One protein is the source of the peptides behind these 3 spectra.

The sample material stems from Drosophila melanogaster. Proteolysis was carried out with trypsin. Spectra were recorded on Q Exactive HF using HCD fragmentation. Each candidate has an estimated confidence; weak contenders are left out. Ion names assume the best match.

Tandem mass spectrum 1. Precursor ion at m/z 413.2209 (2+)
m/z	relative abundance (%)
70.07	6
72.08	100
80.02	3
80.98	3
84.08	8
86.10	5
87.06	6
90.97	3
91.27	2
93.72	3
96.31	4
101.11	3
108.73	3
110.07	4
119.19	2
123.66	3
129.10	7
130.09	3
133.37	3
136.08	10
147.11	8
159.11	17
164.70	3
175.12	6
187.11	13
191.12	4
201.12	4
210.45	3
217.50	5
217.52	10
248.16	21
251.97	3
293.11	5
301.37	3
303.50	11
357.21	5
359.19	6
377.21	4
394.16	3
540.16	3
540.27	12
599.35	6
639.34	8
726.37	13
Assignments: [(147.11, "y1 +K"), (248.16, "y2 +T"), (377.21, "y3 +E"), (540.27, "y4 +Y"), (639.34, "y5 +V"), (726.37, "y6 +S"), (187.11, "b2 +VS"), (129.10, "y1-H2O"), (130.09, "y1-NH3"), (359.19, "y3-H2O"), (159.11, "a2"), (293.11, "YE internal"), (394.16, "YET internal"), (72.08, "immonium V"), (84.08, "immonium K-NH3"), (101.11, "immonium K"), (136.08, "immonium Y")]
Potential peptides:
1) VSVYETK | 0.99

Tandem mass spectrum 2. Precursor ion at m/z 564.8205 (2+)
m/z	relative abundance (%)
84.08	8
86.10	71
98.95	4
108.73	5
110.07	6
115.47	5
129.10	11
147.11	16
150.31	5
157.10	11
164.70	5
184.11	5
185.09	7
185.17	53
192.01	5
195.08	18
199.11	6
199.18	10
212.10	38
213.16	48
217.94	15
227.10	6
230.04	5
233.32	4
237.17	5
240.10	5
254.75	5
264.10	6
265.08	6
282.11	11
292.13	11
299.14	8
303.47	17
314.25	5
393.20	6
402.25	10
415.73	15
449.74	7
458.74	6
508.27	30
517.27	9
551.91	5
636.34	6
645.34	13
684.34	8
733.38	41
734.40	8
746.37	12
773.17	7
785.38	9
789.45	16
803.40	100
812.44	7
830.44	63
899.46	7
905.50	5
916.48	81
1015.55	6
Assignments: [(402.25, "y3 +VQR"), (517.27, "y4 +D"), (645.34, "y5 +Q"), (746.37, "y6 +T"), (803.40, "y7 +G"), (916.48, "y8 +I"), (458.74, "y8²⁺"), (213.16, "b2 +VL"), (785.38, "y7-H2O"), (393.20, "y7-H2O²⁺"), (899.46, "y8-NH3"), (449.74, "y8-H2O²⁺"), (185.17, "a2"), (86.10, "immonium L/I")]
Potential peptides:
1) VLIGTQDVQR | 0.99
Probable co-eluting peptide: NPSPPFDQVK, 2+, precursor 564.79. Ions: y1 147.11, b2 212.10, b3 299.14, y5 636.34, y6 733.38, y7 830.44

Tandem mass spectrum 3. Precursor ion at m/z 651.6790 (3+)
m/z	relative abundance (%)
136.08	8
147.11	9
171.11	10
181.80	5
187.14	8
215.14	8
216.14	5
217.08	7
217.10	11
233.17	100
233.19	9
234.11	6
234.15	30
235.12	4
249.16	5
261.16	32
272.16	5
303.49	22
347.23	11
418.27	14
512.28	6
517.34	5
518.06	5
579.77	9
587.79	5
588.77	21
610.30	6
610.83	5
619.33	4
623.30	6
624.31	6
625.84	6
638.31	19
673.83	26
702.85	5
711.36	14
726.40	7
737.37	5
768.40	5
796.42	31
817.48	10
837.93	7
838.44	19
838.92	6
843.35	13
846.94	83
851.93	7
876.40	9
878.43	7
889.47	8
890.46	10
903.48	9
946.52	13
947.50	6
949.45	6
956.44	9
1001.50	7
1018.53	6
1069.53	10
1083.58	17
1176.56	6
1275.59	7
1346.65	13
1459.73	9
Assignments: [(147.11, "y1 +K"), (234.15, "y2 +S"), (347.23, "y3 +I"), (418.27, "y4 +A"), (517.34, "y5 +V"), (817.48, "y8 +ATQ"), (946.52, "y9 +E"), (1083.58, "y10 +H"), (610.83, "y11²⁺ +H"), (711.36, "y13²⁺ +SN"), (796.42, "y15²⁺ +GL"), (846.94, "y16²⁺ +T"), (903.48, "y17²⁺ +L"), (261.16, "b2 +FL"), (216.14, "y2-H2O"), (702.85, "y13-NH3²⁺"), (837.93, "y16-H2O²⁺"), (851.93, "b16-NH3²⁺"), (233.17, "a2"), (171.11, "GL internal"), (187.14, "LT-CO internal"), (215.14, "LT internal"), (272.16, "LTG internal")]
Potential peptides:
1) FLTGLSNHHEATQVAISK | 0.99

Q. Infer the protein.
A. Protein purity of essence (poe, Q9VLT5).